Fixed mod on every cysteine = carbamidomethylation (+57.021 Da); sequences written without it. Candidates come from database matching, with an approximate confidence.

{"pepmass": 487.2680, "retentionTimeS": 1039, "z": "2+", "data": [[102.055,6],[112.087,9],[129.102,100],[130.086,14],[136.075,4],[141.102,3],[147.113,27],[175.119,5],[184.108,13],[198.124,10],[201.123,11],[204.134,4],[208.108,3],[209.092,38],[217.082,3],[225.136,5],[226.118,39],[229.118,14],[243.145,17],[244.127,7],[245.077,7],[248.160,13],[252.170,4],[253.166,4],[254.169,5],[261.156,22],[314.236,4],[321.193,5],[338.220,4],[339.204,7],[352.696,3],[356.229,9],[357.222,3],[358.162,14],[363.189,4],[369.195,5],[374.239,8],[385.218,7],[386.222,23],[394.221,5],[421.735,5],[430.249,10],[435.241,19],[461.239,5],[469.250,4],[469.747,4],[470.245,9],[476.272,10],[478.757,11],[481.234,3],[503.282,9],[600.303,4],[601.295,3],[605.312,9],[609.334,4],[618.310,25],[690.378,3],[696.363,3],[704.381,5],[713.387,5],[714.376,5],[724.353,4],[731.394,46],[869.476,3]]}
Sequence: NKLDELNK
Estimated probability: 0.99
Modifications: none
Molecular formula: C41H72N12O15
Calculated monoisotopic mass: 972.5240 Da
Mass error: -2.6 ppm
Matched intensity: 62%
Backbone bonds with an ion: 7 of 7
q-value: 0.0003
Taxon: Homo sapiens
Precursor neutral mass: 972.521 Da
Residues the ladder does not order: none
Peak annotations:
  102.055 E immonium
  129.102 y1-H2O
  130.086 y1-NH3
  147.113 y1
  201.123 internal LD-CO
  217.082 internal DE-CO
  225.136 b2-H2O
  226.118 b2-NH3
  229.118 internal LD
  243.145 b2
  244.127 y2-NH3
  245.077 internal DE
  261.156 y2
  338.220 b3-H2O
  339.204 b3-NH3
  356.229 b3
  358.162 internal LDE
  374.239 y3
  421.735 y7-NH3^2
  430.249 y7^2
  478.757 precursor-NH3^2
  503.282 y4
  600.303 b5
  618.310 y5
  696.363 b6-NH3
  713.387 b6
  731.394 y6

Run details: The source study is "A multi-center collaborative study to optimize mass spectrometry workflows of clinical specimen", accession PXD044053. Sample origin: Homo sapiens. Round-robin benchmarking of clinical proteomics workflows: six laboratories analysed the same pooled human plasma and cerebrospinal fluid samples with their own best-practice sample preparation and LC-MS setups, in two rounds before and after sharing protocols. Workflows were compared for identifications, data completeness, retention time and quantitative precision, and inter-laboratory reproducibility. Protease: trypsin. Fragmentation: HCD.